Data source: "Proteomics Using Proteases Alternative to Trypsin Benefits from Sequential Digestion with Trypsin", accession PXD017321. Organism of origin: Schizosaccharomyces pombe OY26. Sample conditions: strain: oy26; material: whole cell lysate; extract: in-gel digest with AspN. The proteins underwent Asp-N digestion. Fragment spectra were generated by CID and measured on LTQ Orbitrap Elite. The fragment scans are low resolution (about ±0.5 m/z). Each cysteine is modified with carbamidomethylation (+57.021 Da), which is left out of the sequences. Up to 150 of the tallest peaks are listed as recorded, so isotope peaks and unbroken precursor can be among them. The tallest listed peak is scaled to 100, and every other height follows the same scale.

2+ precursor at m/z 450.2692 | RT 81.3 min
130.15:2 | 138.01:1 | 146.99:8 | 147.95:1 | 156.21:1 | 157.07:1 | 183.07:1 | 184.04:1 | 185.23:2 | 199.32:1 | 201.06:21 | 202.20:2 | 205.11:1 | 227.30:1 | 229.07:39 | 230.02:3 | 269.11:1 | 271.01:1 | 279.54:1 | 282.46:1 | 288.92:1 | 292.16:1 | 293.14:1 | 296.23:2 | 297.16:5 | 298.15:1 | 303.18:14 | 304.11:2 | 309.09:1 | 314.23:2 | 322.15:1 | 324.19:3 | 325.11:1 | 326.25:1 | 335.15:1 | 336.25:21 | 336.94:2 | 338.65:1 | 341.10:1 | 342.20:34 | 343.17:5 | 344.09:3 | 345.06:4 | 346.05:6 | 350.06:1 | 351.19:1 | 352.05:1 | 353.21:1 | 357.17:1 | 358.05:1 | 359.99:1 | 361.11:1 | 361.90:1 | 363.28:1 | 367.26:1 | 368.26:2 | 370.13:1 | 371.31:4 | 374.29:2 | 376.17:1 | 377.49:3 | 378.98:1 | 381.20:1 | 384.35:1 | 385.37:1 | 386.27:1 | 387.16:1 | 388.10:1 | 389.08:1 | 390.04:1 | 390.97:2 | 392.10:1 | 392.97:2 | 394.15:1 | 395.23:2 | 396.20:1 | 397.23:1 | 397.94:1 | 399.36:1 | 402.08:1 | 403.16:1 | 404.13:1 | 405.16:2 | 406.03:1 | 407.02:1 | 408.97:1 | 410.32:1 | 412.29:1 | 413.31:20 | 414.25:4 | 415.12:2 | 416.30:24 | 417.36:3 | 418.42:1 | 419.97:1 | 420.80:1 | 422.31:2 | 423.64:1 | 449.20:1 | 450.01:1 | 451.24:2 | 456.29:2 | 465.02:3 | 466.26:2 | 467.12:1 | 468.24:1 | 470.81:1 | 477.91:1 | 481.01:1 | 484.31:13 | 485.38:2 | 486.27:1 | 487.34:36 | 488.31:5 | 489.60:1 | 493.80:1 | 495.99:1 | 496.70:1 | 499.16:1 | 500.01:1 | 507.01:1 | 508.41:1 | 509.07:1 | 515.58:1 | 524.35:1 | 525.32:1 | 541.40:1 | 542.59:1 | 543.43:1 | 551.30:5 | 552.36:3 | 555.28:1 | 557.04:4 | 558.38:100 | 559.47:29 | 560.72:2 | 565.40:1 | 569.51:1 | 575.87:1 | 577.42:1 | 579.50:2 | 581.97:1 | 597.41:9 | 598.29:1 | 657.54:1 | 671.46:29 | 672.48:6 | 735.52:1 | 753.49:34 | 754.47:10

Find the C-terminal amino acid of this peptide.
Glutamine, Q.

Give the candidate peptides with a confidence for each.
1) DLIAALRQ: 0.99

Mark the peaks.
146.99 y(1), 303.18 y(2), 416.30 y(3), 487.34 y(4), 558.38 y(5), 671.46 y(6), 336.25 y(6)^2, 229.07 b(2), 342.20 b(3), 413.31 b(4), 484.31 b(5), 597.41 b(6), 753.49 b(7), 324.19 b(3)-H2O, 201.06 a(2), 456.29 a(5), 414.25 b(4) isotope, 417.36 y(3) isotope, 485.38 b(5) isotope, 488.31 y(4) isotope, 559.47 y(5) isotope, 598.29 b(6) isotope, 672.48 y(6) isotope, 754.47 b(7) isotope